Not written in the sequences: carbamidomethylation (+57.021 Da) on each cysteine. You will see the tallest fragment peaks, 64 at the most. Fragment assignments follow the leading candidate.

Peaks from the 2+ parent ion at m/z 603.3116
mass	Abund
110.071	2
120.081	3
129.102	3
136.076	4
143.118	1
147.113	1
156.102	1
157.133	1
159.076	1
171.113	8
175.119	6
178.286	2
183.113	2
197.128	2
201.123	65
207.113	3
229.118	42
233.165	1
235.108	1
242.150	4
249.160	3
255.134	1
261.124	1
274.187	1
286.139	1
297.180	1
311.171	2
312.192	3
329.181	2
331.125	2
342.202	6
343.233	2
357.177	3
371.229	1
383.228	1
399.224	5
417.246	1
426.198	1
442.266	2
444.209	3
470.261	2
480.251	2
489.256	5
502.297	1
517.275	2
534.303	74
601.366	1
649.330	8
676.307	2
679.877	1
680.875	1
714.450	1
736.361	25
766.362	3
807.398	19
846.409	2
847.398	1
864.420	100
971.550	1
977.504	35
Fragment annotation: 175.119 -> y1; 274.187 -> y2; 534.303 -> y4; 649.330 -> y5; 736.361 -> y6; 807.398 -> y7; 864.420 -> y8; 977.504 -> y9; 489.256 -> y9(2+); 229.118 -> b2; 342.202 -> b3; 399.224 -> b4; 470.261 -> b5; 517.275 -> y4-17; 846.409 -> y8-18; 847.398 -> y8-17; 480.251 -> y9-18(2+); 201.123 -> a2; 371.229 -> a4; 442.266 -> a5; 143.118 -> int. LG-28; 159.076 -> int. AS; 171.113 -> int. LG; 242.150 -> int. LGA; 261.124 -> int. PY; 329.181 -> int. LGAS; 331.125 -> int. GASD; 136.076 -> immonium Y
Match: DILGASDPYVR - 99%
Modifications: none; Chemical formula: C53H84N14O18; Theoretical neutral mass: 1204.6088 Da; Cleavages seen: 8 of 10; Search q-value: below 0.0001; Protein: Isoform 4 of E3 ubiquitin-protein ligase NEDD4 (NEDD4, P46934-4); Position in protein: 35-45; Organism: Homo sapiens; Measured neutral mass: 1204.609 Da; Residues whose order the peaks leave open: D1-I2, P8-Y9

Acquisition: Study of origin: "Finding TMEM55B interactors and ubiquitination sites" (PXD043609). The sample material stems from Homo sapiens. The study asks how the lysosomal protein TMEM55B coordinates cellular responses to oxidative stress. GFP-tagged TMEM55B (wild type or the PPXY-motif mutant P66A) was immunoprecipitated from U2OS cells treated with or without sodium arsenite, and the interactors and ubiquitination sites of TMEM55B were identified by mass spectrometry. Adenovirus-expressed TMEM55B-WT-GFP or P66A-GFP in U2OS cells, ±300 µM NaAsO2 for 2 h; GFP-Trap immunoprecipitation, SDS-PAGE gel bands, TCEP/chloroacetamide, chymotrypsin digestion; nanoLC (Ultimate 3000) on Orbitrap Fusion Lumos; Mascot/Proteome Discoverer label-free AUC. Experimental condition: strain: U2OS; material: cells; genotype: overexpression of TMEM55B-GFP; extract: GFP immunoprecipitation, gel bands. Tandem mass spectra were obtained on Orbitrap Fusion Lumos by means of HCD fragmentation.